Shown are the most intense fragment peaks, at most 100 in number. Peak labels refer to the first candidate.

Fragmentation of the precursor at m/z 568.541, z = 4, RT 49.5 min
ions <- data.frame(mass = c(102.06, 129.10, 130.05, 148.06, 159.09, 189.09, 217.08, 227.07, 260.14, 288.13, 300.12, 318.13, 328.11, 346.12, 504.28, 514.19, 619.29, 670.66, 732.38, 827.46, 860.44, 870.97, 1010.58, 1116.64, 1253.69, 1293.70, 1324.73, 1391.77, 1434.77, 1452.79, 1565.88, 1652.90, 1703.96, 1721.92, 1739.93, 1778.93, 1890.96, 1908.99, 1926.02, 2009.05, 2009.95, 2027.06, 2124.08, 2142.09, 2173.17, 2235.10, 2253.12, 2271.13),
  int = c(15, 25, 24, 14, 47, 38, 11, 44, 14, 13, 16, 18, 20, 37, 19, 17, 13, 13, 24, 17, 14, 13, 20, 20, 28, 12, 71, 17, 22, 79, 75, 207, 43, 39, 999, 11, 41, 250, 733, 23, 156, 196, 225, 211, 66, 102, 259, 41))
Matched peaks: a1 at 102.06, b1 at 130.05, y1 at 148.06, immonium W at 159.09, a2 at 217.08, b2-H2O at 227.07, internal TW-CO at 260.14, internal TW at 288.13, a3 at 318.13, b3-H2O at 328.11, b3 at 346.12, y4 at 504.28, b4-H2O at 514.19, y6 at 732.38, y7 at 860.44, y9 at 1116.64, y10 at 1253.69, y11 at 1324.73, y12-H2O at 1434.77, y12 at 1452.79, y13 at 1565.88, y14 at 1652.90, y15-H2O at 1721.92, y15 at 1739.93, y16-NH3 at 1908.99, y16 at 1926.02, y17-H2O at 2009.05, y17 at 2027.06, b18 at 2124.08, y18 at 2142.09, parent at 2271.13
Candidates:
* (+42.01)-SDTWSSIQAHKKQLDSLRE: 99%
Mods: acetylation on the N-terminus
Formula: C97H155N29O34
Calculated mass: 2270.1291 Da
From protein: mRNA m(6)A methyltransferase (METTL3, A6QQV4)
Species: Bos taurus
Precursor neutral mass: 2270.135 Da

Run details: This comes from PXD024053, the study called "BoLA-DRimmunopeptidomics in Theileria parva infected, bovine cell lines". Sample: Bos taurus. Immunopeptidomics of Theileria parva-infected bovine lymphocyte cell lines with defined BoLA genotypes, to identify parasite peptides presented by BoLA-I and BoLA-DR as candidate T-cell antigens. These runs hold BoLA-DR (ILA-21) eluted peptides from individual cell lines, split into pooled odd and even HPLC fractions. Protease digestion: not performed.